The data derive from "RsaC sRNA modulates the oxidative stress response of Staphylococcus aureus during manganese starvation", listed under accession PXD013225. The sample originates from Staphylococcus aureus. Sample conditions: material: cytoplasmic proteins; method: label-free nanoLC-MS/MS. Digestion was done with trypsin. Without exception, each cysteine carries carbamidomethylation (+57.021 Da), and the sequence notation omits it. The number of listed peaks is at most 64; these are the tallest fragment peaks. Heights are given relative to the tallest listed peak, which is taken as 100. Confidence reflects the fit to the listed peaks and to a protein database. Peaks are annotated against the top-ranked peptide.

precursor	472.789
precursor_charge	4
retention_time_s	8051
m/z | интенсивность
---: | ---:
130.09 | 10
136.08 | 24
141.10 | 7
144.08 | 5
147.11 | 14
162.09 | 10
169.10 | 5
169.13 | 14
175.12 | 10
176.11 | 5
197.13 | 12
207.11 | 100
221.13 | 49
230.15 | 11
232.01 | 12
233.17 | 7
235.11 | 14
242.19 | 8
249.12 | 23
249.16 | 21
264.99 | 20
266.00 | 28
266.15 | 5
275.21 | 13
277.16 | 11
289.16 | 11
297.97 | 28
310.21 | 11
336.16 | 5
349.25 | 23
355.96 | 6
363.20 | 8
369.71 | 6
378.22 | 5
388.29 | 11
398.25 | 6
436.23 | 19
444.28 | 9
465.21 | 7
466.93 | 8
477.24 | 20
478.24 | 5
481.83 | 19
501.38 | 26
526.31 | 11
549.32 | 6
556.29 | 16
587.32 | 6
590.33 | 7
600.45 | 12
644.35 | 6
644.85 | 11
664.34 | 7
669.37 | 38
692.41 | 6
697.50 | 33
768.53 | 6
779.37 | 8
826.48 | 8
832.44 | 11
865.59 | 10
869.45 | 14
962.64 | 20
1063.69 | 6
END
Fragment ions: y_1-NH3 = 130.09, y_1 = 147.11, a_2 = 207.11, b_2 = 235.11, internal PPA = 266.15, y_2 = 275.21, internal PVL = 310.21, b_3 = 336.16, y_6++ = 349.25, y_3 = 388.29, internal ITKT = 444.28, b_4-H2O = 465.21, y_9++ = 481.83, y_4 = 501.38, b_11-H2O++ = 587.32, y_5 = 600.45, b_12++ = 644.85, y_6 = 697.50, y_7 = 768.53, y_8 = 865.59, y_9 = 962.64, y_10 = 1063.69
Likeliest peptide: SFTFITKTPPAPVLLKK
Probability correct: 99%
Modified residues: none | Formula: C92H150N20O22 | Intensity explained: 41% | Source protein: Large ribosomal subunit protein uL11 (rplK, P0A0F1) | Protein positions: 65-81 | Protein's organism: Staphylococcus aureus | Observed mass: 1887.127 Da